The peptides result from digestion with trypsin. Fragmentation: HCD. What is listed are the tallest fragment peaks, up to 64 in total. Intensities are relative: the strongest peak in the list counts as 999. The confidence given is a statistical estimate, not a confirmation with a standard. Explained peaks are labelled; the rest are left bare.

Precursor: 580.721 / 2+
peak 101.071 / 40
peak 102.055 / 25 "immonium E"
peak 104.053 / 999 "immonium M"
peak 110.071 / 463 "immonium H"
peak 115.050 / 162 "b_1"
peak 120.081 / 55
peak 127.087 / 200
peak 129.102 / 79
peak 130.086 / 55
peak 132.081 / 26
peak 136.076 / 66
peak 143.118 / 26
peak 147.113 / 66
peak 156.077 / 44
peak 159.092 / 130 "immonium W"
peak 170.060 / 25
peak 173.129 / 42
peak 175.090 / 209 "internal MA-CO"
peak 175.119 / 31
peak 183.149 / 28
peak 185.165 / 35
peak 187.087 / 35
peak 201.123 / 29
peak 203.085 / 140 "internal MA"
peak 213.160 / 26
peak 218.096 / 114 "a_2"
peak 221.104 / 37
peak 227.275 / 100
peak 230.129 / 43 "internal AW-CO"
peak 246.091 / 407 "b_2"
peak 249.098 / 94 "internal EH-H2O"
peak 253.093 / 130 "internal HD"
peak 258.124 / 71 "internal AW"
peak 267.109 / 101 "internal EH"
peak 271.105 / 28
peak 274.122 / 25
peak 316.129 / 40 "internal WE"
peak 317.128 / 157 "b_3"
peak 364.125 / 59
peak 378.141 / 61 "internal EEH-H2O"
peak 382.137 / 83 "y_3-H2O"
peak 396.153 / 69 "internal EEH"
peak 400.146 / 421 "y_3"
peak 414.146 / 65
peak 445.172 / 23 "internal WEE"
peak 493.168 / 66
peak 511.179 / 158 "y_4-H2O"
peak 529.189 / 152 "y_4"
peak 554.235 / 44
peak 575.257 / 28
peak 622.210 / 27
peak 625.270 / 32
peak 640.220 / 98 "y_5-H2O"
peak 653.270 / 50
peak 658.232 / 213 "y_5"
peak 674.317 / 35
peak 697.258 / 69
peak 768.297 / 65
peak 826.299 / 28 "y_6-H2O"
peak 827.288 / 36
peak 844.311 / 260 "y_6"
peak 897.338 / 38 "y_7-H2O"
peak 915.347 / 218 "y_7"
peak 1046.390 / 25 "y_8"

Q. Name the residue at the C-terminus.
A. Glutamate [E].

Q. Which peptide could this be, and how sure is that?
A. (carb)-AMAWEEHDE
How sure: fairly confident, 90%
Could also be: n/a

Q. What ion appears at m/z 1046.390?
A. The peak at m/z 1046.390 comes from y_8, that is, the last 8 residues (MAWEEHDE), charge 1+.